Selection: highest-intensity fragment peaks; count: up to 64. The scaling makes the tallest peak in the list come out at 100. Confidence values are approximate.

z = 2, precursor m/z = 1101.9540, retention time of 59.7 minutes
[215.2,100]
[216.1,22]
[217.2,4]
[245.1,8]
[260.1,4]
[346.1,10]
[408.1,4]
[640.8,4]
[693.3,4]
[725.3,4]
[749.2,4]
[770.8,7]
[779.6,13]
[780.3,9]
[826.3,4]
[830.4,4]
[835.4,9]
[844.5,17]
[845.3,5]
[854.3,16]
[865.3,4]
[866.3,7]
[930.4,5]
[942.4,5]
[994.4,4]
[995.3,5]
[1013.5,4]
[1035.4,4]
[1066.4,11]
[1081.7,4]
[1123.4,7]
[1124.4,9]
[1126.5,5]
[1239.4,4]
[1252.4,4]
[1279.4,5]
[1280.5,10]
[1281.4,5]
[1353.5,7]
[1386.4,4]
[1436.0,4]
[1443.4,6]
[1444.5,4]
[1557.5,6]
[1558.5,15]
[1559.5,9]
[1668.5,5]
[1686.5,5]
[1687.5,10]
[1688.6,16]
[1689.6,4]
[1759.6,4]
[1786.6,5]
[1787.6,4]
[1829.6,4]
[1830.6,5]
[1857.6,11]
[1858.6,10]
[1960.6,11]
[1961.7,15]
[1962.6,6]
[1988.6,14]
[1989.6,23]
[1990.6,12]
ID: unassigned
Neutral mass: 2201.893 Da

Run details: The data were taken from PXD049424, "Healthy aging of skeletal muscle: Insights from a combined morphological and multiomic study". organism=Homo sapiens. Conditions of this sample: material: skeletal muscle biopsy; clinical group: healthy (no neuromuscular disorder); extract: whole tissue protein lysate, tryptic digest. The sample was digested using trypsin. Note that the data were acquired on Orbitrap Fusion Lumos with HCD fragmentation. The fragment scans are low resolution (about ±0.5 m/z).